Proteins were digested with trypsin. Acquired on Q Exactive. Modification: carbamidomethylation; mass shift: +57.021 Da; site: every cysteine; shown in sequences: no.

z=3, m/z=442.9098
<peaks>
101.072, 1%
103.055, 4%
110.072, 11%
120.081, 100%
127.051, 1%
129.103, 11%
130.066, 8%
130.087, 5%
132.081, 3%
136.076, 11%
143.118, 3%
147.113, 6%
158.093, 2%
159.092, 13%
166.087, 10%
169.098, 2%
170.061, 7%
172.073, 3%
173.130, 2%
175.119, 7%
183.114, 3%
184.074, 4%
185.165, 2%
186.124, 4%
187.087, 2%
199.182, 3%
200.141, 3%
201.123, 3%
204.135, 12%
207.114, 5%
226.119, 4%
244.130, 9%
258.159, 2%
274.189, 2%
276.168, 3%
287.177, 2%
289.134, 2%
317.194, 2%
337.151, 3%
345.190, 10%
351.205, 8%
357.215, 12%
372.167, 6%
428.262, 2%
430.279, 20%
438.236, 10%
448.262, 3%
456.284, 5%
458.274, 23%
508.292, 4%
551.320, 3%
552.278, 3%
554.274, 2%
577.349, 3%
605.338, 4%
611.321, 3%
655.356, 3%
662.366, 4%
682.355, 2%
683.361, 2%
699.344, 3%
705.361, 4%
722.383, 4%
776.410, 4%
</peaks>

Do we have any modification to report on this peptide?
Negative.

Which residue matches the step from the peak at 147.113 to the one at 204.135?
The observed gap, 57.022, agrees with the residue mass of glycine (G), 57.021.

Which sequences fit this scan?
RTSLFGNLSFGK
Estimated probability: 99%
Next best: none in contention

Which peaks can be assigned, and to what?
immonium F at 120.081; y1-H2O at 129.103; y1-NH3 at 130.087; y1 at 147.113; GN internal at 172.073; SL-CO internal at 173.130; SL-H2O internal at 183.114; y2-H2O at 186.124; SL internal at 201.123; y2 at 204.135; b2 at 258.159; y5++ at 276.168; a3 at 317.194; b3 at 345.190; y3 at 351.205; a4 at 430.279; y4 at 438.236; b4 at 458.274; y5 at 551.320; a5 at 577.349; b5 at 605.338; b6 at 662.366; y7-NH3 at 705.361; y7 at 722.383; b7 at 776.410

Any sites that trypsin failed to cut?
1 missed: after R1.

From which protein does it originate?
PH domain-containing protein (NCU00935, Q7SFB2), residues 380 to 391.

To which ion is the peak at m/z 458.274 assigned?
mz=458.274; ion=b4; description=the first 4 residues (RTSL), charge 1+

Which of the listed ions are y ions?
y1, y2, y3, y4, y5 and y7.